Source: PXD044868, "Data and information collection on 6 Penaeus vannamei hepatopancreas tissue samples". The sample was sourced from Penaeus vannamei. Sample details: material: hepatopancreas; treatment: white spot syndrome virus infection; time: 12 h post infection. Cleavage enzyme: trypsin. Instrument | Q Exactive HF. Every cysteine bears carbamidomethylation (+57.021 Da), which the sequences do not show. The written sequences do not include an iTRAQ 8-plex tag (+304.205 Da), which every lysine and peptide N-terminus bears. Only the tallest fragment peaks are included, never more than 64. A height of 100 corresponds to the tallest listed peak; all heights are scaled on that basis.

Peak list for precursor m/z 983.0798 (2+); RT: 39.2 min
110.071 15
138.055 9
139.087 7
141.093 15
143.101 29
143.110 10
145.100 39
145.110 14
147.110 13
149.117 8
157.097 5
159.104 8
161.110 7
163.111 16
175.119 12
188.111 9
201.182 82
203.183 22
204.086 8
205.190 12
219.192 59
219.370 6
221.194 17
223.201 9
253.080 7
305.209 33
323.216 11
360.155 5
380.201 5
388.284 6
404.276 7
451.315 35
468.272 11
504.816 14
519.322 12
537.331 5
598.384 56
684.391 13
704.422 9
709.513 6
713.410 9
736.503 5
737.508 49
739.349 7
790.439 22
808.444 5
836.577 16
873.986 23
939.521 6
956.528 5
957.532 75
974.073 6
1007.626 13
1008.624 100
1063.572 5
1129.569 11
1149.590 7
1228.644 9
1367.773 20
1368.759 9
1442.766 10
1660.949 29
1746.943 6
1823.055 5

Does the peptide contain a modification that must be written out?
No, none to report.

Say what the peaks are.
451.315: y1 +K, 598.384: y2 +F, 713.410: y3 +D, 957.532: y5 +PF, 1129.569: y7 +GD, 1228.644: y8 +V, 737.508: b1 +K, 836.577: b2 +V, 1008.624: b4 +GD, 504.816: b4^2+, 1367.773: b7 +PFD, 684.391: b7^2+, 939.521: y5-H2O, 709.513: a1, 974.073: parent-H2O^2+, 360.155: internal DPF, 305.209: whole tag

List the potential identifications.
KVGDPFDFK
Probability correct: 99%

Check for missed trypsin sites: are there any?
1 missed: after K1.

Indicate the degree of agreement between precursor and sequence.
The error is -2.5 ppm, given a calculated m/z of 983.0822.